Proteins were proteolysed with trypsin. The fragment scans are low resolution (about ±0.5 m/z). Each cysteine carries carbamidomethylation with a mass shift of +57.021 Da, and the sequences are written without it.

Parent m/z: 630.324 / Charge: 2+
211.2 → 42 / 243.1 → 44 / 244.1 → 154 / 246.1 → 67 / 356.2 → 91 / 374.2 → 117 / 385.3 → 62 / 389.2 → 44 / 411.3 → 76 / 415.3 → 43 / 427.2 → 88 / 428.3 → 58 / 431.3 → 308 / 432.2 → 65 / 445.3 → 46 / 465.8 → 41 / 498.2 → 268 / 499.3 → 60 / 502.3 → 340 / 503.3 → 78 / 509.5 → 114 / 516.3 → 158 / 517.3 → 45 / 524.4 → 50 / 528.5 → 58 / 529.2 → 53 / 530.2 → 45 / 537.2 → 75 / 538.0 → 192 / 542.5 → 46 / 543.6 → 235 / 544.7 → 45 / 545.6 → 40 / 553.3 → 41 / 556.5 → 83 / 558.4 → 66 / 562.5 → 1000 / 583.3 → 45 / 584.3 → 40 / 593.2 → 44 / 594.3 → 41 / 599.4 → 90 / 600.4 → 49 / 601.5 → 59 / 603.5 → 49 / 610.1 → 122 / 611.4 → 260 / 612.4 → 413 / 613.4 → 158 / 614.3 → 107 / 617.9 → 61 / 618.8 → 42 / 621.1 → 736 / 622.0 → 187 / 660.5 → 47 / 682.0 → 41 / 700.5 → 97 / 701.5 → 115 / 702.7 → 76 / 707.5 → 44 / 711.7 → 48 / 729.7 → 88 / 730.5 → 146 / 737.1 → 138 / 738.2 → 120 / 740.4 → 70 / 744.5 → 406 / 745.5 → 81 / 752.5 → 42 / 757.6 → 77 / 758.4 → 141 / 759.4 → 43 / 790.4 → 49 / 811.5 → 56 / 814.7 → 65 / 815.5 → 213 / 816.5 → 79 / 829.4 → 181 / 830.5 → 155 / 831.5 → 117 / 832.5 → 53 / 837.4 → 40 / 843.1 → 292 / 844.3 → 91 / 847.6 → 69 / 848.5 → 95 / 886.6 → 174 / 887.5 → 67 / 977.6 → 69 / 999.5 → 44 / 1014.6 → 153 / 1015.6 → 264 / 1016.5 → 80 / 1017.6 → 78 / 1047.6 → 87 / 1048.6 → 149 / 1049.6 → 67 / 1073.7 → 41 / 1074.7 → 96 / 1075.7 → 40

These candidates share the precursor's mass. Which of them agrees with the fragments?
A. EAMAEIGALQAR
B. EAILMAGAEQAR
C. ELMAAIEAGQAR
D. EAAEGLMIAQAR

C

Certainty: 0.99
Identified fragments:
246.1	y2
431.3	y4
502.3	y5
744.5	y7
815.5	y8
886.6	y9
509.5	y10^2+
445.3	b4
516.3	b5
758.4	b7
829.4	b8
1014.6	b10
999.5	y10-H2O
356.2	b3-H2O
427.2	b4-H2O
498.2	b5-H2O
611.4	b6-H2O
740.4	b7-H2O
811.5	b8-H2O
374.2	b3 or y3
621.1	precursor-H2O^2+
432.2	y4 iso1
503.3	y5 iso1
517.3	b5 iso1
745.5	y7 iso1
759.4	b7 iso1
816.5	y8 iso1
887.5	y9 iso1